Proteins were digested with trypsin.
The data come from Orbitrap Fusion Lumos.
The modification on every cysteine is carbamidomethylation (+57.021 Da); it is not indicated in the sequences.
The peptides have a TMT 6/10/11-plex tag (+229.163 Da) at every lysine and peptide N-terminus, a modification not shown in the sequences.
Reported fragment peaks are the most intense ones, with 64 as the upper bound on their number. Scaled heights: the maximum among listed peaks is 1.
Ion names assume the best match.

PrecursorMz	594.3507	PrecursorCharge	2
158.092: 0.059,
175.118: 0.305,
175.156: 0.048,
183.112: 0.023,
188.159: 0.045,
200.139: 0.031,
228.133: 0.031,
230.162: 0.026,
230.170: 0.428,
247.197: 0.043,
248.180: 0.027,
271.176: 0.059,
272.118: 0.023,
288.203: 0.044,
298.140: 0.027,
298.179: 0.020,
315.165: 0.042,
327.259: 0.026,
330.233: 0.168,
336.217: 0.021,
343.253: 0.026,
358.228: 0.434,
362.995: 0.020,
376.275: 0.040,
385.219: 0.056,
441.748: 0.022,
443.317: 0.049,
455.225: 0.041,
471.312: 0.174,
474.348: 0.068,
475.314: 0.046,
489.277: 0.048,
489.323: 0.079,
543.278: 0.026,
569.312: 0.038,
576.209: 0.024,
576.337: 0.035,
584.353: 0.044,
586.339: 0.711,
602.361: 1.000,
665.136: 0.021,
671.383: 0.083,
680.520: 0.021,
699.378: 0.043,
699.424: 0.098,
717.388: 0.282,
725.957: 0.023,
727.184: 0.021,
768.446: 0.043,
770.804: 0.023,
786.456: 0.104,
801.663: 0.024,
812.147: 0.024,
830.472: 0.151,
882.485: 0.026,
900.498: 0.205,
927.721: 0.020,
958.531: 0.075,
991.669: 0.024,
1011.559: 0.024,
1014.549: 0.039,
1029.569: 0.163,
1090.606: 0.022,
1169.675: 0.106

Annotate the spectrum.
175.118 -> y1 +R, 288.203 -> y2 +I, 489.277 -> y4 +SN, 602.361 -> y5 +L, 717.388 -> y6 +N(deam), 830.472 -> y7 +I, 358.228 -> b1 +Q, 471.312 -> b2 +I, 586.339 -> b3 +N(deam), 699.424 -> b4 +L, 786.456 -> b5 +S, 900.498 -> b6 +N, 158.092 -> y1-NH3, 271.176 -> y2-NH3, 385.219 -> y3-NH3, 584.353 -> y5-H2O, 699.378 -> y6-H2O, 569.312 -> b3-NH3, 768.446 -> b5-H2O, 882.485 -> b6-H2O, 330.233 -> a1, 443.317 -> a2, 200.139 -> internal NI-CO, 228.133 -> internal NI, 315.165 -> internal LSN, 230.170 -> tag ion

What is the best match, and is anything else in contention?
1. QIN(deam)LSNIR [99%]

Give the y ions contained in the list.
y1, y2, y4, y5, y6 and y7.

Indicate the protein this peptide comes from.
Staphylococcal nuclease domain-containing protein 1 (Snd1, Q78PY7), residues 48 to 55.

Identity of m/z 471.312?
The peak at m/z 471.312 is assigned to b2, which represents the first 2 residues (QI), charge 1+.